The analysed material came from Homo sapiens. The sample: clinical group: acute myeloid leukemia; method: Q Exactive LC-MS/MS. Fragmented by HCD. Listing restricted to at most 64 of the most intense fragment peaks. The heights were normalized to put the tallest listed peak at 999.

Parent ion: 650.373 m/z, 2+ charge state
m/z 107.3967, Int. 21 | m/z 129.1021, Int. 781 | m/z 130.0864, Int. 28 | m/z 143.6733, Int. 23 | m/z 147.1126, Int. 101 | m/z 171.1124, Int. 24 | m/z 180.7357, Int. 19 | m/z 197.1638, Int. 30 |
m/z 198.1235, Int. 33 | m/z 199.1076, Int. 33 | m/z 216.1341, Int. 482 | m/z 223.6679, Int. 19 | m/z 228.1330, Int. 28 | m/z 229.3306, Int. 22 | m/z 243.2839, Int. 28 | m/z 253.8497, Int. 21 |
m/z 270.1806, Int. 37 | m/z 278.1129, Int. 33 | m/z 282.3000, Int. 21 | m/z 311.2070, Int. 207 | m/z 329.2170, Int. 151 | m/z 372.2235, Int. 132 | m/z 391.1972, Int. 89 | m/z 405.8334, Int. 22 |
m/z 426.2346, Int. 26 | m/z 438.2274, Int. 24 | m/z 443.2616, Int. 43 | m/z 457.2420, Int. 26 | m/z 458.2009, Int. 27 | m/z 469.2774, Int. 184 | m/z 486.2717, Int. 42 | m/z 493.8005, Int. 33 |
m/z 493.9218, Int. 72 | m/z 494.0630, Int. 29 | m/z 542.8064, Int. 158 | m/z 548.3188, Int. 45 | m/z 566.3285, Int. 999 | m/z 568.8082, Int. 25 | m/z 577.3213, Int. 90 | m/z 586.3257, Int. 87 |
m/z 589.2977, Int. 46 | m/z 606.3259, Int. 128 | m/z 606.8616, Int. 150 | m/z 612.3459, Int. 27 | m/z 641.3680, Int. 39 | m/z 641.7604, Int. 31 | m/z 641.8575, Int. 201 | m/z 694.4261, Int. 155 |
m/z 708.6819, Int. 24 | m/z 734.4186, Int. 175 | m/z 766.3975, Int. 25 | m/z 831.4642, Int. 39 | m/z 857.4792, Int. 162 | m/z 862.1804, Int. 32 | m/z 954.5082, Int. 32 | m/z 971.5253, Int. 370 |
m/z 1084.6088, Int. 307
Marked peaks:
| m/z | ion |
|---|---|
| 129.1021 | y1-H2O |
| 130.0864 | y1-NH3 |
| 147.1126 | y1 |
| 198.1235 | b2-H2O |
| 199.1076 | b2-NH3 |
| 216.1341 | b2 |
| 228.1330 | internal LN |
| 278.1129 | internal NY |
| 311.2070 | b3-H2O |
| 329.2170 | b3 |
| 372.2235 | y3 |
| 391.1972 | internal LNY |
| 426.2346 | b4-NH3 |
| 443.2616 | b4 |
| 469.2774 | y4 |
| 486.2717 | y8^2 |
| 542.8064 | y9^2 |
| 566.3285 | y5 |
| 568.8082 | b10-NH3^2 |
| 577.3213 | b10^2 |
| 589.2977 | b5-NH3 |
| 606.3259 | b5 |
| 606.8616 | y10^2 |
| 641.3680 | p-H2O^2 |
| 641.8575 | p-NH3^2 |
| 694.4261 | y6 |
| 734.4186 | b6 |
| 831.4642 | b7 |
| 857.4792 | y7 |
| 954.5082 | y8-NH3 |
| 971.5253 | y8 |
| 1084.6088 | y9 |
Peptide call: SKLNYKPPPQK
Confidence: near certain
Mods: none
Molecular formula: C60H98N16O16
Cleavages seen: 9 of 10
Protein's organism: Homo sapiens
Neutral mass: 1298.731 Da